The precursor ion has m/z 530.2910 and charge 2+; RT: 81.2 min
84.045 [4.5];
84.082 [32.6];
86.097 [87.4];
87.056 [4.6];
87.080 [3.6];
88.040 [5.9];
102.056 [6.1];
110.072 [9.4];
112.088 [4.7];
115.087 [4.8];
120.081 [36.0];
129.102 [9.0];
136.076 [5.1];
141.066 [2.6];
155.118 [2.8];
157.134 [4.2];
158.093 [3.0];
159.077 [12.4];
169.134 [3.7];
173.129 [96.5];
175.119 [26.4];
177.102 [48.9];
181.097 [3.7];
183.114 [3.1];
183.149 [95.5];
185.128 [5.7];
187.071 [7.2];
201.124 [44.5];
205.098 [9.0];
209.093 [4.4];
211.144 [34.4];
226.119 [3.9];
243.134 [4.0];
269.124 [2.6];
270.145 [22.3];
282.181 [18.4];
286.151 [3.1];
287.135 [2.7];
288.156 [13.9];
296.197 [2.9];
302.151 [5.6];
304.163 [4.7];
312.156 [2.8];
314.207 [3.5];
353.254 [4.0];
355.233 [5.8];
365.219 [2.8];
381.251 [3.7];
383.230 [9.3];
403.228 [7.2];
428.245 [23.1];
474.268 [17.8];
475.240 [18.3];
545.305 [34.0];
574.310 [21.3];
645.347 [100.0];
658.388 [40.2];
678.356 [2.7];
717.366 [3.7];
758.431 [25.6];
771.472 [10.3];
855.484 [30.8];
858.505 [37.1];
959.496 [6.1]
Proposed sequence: GFPIAVWNR
Estimated probability: 99%
Formula: C51H74N14O11 | Protein: 6-phosphogluconate dehydrogenase, decarboxylating (Pden_2393, A1B4N7) | Protein positions: 26-34 | Taxon: Paracoccus denitrificans | Precursor neutral mass: 1058.567 Da | Order not fixed by the main ion series: G1-F2, W7-N8
Peak assignments:
| m/z | ion |
|---|---|
| 86.097 | imm L/I |
| 87.056 | imm N |
| 112.088 | imm R-NH3 |
| 120.081 | imm F |
| 158.093 | y1-NH3 |
| 175.119 | y1 |
| 177.102 | a2 |
| 205.098 | b2 |
| 282.181 | internal PIA |
| 302.151 | b3 |
| 381.251 | internal PIAV |
| 428.245 | y7 2+ |
| 475.240 | y3 |
| 574.310 | y4 |
| 645.347 | y5 |
| 758.431 | y6 |
| 855.484 | y7 |
Probable co-eluting peptide: SLSILAAVER (2+, m/z 529.81): b2 201.124, b3 288.156, y2 304.163, y3 403.228, y4 474.268, y5 545.305, y6 658.388, y7 771.472, y8 858.505

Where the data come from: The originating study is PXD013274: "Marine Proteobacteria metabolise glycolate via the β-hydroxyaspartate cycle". Sample species: Paracoccus denitrificans PD1222. Conditions of this sample: strain: PD1222; material: cells; time: mid-exponential phase; extract: SDS lysate, tryptic peptides (SP3). Enzyme used for proteolysis: trypsin. Analysis was carried out on Q Exactive.